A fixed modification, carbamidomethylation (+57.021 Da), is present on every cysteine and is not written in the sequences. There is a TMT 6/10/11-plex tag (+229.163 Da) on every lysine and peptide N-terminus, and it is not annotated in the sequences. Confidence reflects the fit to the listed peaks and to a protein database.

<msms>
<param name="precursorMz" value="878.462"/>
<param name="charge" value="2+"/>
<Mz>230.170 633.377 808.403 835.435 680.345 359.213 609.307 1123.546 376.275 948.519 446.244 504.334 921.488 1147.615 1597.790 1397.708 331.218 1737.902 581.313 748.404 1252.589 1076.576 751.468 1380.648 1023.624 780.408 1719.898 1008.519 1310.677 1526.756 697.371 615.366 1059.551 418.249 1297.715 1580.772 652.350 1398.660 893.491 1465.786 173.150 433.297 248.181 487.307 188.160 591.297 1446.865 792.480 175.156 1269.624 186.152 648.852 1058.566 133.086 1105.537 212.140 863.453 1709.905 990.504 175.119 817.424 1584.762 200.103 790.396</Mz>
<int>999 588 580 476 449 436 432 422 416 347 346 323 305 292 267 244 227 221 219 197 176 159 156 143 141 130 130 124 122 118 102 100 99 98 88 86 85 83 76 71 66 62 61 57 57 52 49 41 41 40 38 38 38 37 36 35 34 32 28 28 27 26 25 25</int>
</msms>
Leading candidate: ESYAQLSDEQK
Confidence in the match: 99%
Alternatives: none
Share of listed intensity explained: 81%
Source protein: Ribitol-5-phosphate cytidylyltransferase 1 (tarI1, Q99WW8)
Taxon: Staphylococcus aureus
Neutral mass: 1754.909 Da
Identified fragments:
y1: 376.275
y2: 504.334
y3: 633.377
y4: 748.404
y5: 835.435
y6: 948.519
y7: 1076.576
y8: 1147.615
y9: 1310.677
y10: 1397.708
b1: 359.213
b2: 446.244
b3: 609.307
b4: 680.345
b5: 808.403
b6: 921.488
b7: 1008.519
b8: 1123.546
b9: 1252.589
b10: 1380.648
y2-NH3: 487.307
y3-H2O: 615.366
y5-H2O: 817.424
y7-H2O: 1058.566
y7-NH3: 1059.551
b3-H2O: 591.297
b5-H2O: 790.396
b7-H2O: 990.504
b8-H2O: 1105.537
a1: 331.218
a2: 418.249
a3: 581.313
a4: 652.350
a5: 780.408
a6: 893.491
int AQ: 200.103
tag ion: 230.170

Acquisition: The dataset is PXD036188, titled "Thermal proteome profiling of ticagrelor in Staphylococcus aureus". The sample derives from Staphylococcus aureus. Conditions of this sample: tmt mix: ticagrelor doses and temperatures (2D thermal proteome profiling). Proteins were proteolysed with trypsin. The mass spectrometer used for acquisition was Q Exactive.